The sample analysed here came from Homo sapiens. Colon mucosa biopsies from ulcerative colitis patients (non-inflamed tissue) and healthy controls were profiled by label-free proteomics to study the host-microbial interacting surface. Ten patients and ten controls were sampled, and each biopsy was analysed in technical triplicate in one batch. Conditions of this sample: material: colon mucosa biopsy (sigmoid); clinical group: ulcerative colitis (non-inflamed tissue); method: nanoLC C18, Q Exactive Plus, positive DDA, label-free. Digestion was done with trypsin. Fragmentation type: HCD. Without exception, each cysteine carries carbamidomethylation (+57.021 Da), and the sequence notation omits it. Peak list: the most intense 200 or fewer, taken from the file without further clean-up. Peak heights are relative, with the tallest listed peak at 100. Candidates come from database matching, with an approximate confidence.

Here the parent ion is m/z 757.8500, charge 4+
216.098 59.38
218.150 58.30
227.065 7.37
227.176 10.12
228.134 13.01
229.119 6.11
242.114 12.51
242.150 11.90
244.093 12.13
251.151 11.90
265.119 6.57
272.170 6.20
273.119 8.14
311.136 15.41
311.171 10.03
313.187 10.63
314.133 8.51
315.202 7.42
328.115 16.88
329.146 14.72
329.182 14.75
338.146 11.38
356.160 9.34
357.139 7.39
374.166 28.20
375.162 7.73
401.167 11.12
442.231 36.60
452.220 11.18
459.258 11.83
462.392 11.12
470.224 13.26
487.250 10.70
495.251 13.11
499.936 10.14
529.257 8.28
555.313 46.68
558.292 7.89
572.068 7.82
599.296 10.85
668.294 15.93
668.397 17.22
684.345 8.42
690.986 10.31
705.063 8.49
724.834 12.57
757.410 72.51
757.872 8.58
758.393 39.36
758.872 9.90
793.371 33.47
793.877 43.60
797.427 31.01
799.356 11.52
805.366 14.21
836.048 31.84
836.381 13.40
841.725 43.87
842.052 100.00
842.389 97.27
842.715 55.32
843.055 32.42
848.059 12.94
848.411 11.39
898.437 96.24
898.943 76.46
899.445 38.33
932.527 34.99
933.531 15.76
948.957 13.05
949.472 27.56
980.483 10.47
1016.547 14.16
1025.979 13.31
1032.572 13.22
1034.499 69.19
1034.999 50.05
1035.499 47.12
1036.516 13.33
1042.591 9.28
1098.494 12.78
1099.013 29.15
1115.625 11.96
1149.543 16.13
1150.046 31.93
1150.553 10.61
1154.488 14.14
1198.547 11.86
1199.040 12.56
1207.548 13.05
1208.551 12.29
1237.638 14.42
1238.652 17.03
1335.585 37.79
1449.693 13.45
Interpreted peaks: {"218.150": "y2 +AK", "495.251": "y8 2+", "1335.585": "y11 +ACD", "668.294": "y11 2+", "724.834": "y12 2+ +L", "793.371": "y13 2+ +H", "529.257": "y13 3+", "898.437": "y15 2+ +PL", "599.296": "y15 3+", "948.957": "y16 2+ +T", "1034.499": "y18 2+ +GN", "1099.013": "y19 2+ +E", "1149.543": "y20 2+ +T", "848.059": "y22 3+ +Q[Deamidated]D", "374.166": "b4", "487.250": "b5 +I", "329.182": "y3-H2O", "1025.979": "y18-NH3 2+", "1198.547": "y21-NH3 2+", "242.114": "b3-H2O", "356.160": "b4-H2O", "357.139": "b4-NH3", "470.224": "b5-NH3", "459.258": "a5", "273.119": "int(GNT)", "793.877": "y13 2+ 13C", "898.943": "y15 2+ 13C", "899.445": "y15 2+ 13C2", "1034.999": "y18 2+ 13C", "1035.499": "y18 2+ 13C2", "1150.046": "y20 2+ 13C", "1150.553": "y20 2+ 13C2", "1199.040": "y21-NH3 2+ 13C"}
Best match: ASTNIQ[Deamidated]DTEGNTPLHLACDEERVEEAK
Match confidence: weak, 50%
Other contenders: ASTNIQDTEGNTPLHLACDEERVEEAK via the M+1 peak (very weak, 35%)
Protein: 26S proteasome non-ATPase regulatory subunit 10 (PSMD10, O75832)
Neutral mass: 3027.371 Da